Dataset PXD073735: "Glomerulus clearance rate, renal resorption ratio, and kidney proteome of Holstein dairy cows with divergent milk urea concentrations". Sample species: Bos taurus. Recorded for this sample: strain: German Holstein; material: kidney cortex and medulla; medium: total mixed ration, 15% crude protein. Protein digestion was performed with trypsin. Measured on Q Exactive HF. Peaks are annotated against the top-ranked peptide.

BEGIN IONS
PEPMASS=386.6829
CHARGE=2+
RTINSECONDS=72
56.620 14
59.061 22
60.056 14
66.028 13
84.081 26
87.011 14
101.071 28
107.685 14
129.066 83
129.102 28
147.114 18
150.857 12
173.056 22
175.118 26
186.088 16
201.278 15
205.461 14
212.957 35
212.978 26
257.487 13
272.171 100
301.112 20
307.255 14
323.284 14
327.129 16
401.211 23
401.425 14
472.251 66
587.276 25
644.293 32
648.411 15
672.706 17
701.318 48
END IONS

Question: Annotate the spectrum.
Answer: [(101.071, "a2"), (129.066, "b2"), (173.056, "int GD"), (175.118, "y1"), (186.088, "b3"), (272.171, "y2"), (301.112, "b4"), (401.211, "y3"), (472.251, "y4"), (587.276, "y5"), (644.293, "y6"), (701.318, "y7")]

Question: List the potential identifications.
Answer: AGGDAEPR (confidence 99%)

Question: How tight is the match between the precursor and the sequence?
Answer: The calculated m/z comes out at 386.6828, for an error of +0.2 ppm.